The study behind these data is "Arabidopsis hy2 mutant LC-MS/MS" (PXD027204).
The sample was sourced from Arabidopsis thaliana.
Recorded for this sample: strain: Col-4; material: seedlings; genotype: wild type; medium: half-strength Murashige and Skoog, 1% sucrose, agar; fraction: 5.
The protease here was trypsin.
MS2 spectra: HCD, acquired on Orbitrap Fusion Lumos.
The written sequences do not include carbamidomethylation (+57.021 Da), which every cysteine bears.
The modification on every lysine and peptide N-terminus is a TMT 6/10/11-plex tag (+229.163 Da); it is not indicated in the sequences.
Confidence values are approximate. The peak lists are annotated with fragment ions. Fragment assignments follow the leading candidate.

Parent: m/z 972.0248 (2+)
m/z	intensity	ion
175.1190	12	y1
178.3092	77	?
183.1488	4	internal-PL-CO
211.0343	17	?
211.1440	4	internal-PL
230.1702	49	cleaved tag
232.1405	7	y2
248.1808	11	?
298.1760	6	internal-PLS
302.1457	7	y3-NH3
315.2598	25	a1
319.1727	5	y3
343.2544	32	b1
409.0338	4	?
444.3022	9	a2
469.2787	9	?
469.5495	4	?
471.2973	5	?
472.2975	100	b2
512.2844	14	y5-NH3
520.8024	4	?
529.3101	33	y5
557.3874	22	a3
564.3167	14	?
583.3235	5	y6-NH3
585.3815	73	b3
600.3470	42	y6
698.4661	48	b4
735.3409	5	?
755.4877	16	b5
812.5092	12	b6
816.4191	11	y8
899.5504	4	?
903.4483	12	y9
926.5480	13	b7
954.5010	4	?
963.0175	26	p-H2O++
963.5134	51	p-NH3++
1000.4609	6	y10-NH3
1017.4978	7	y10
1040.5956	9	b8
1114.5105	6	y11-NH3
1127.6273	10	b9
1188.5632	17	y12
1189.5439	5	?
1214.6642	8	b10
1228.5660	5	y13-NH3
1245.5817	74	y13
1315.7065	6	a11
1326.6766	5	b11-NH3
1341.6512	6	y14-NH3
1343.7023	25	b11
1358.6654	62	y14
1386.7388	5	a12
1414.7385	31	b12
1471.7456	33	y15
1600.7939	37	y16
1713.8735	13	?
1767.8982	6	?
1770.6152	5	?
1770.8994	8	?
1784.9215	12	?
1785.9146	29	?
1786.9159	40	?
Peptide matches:
* LEILGGNNSSEAPLSGR (0.99)
Modifications: only the fixed ones | Formula: C79[13C]4H140N23[15N]O29 | Monoisotopic mass: 1942.0323 Da | Explained intensity: 78% | Stretches of unproven order: P13-L14